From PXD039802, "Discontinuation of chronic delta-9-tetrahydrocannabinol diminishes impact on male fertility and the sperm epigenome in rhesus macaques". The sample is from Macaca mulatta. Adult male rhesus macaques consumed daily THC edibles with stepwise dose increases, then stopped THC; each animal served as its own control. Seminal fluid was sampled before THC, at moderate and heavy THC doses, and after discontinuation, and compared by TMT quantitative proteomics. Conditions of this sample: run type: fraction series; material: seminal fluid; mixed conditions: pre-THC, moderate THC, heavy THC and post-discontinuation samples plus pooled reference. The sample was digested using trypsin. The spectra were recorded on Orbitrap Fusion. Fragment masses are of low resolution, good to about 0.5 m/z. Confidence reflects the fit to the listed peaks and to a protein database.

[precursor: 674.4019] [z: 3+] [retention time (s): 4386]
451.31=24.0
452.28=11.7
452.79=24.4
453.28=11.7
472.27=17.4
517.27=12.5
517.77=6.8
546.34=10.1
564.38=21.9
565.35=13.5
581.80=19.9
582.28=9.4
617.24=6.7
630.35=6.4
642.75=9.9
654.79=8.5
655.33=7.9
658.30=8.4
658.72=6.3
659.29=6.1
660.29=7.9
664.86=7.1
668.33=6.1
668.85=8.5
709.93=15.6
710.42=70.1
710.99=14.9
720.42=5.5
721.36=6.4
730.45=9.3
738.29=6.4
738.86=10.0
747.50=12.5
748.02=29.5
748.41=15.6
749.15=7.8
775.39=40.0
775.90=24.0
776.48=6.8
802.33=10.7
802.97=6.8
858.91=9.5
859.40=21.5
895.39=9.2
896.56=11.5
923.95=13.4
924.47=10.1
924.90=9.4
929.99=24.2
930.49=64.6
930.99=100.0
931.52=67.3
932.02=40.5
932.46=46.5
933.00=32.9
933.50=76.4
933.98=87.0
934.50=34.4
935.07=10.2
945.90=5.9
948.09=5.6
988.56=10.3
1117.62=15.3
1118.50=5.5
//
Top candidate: [TMTpro]-LQALEEEK[TMTpro]PSLR
Certainty: fairly confident
Lower-ranked matches: none
Formula: C77[13C]14H155N19[15N]4O27 | Calculated monoisotopic mass: 2020.1814 Da | Precursor neutral mass: 2020.184 Da | Residues the ladder does not order: P9-L11
Fragment annotation: 452.79: y5++; 472.27: y4; 517.27: y6++; 546.34: b2; 581.80: y7++; 617.24: b3; 730.45: b4; 738.86: y10++; 775.39: b8++; 802.33: y11++; 859.40: b5; 923.95: b11++; 988.56: b6; 1117.62: b7; 1118.50: b7 M+1